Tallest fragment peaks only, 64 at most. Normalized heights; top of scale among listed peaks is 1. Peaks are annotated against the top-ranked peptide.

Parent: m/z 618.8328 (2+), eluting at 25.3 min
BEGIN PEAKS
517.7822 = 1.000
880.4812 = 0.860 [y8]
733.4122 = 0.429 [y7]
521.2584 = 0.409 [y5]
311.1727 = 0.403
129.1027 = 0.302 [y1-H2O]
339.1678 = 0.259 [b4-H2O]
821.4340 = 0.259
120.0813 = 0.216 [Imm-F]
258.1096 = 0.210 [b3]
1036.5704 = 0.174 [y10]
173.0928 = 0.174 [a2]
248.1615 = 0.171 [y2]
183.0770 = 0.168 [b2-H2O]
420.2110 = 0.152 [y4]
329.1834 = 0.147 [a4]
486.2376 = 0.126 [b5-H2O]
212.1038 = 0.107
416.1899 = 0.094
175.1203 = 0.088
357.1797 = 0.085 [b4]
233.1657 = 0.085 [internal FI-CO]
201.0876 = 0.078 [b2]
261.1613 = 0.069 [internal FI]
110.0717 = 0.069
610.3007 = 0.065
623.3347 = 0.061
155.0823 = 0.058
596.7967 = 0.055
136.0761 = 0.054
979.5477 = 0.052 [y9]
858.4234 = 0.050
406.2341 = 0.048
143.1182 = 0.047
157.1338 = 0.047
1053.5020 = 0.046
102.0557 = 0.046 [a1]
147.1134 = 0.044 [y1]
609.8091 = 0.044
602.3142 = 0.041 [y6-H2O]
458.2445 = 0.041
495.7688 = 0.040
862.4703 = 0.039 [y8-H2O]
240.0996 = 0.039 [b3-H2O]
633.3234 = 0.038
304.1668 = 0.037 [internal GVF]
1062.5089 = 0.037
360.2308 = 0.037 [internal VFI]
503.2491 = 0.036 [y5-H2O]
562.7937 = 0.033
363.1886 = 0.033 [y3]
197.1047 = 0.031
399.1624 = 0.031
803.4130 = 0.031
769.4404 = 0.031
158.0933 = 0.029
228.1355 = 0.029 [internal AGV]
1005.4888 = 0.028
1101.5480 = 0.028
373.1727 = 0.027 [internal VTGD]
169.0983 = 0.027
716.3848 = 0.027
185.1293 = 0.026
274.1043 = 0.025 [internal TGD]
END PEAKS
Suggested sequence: EAGVFIVTGDTK, probability 0.99
PTMs: none
Monoisotopic mass: 1235.6398 Da
Precursor error: +9.1 ppm
Bonds covered: 9 of 11
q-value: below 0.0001
Protein match: Hydrogenase expression/formation protein HypE (hypE, Q72F88)
Position in protein: 118-129
Precursor neutral mass: 1235.651 Da
Order taken from the database: E1-A2, I6-V7

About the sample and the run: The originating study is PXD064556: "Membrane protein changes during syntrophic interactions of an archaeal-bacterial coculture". Species listed for the study: Nitratidesulfovibrio vulgaris str. Hildenborough and Methanococcus maripaludis S2. Conditions of this sample: material: whole cells; medium: CCMA medium, anaerobic, 37 °C; time: stationary phase. Protease used: trypsin. Acquisition: HCD on Orbitrap Exploris 480.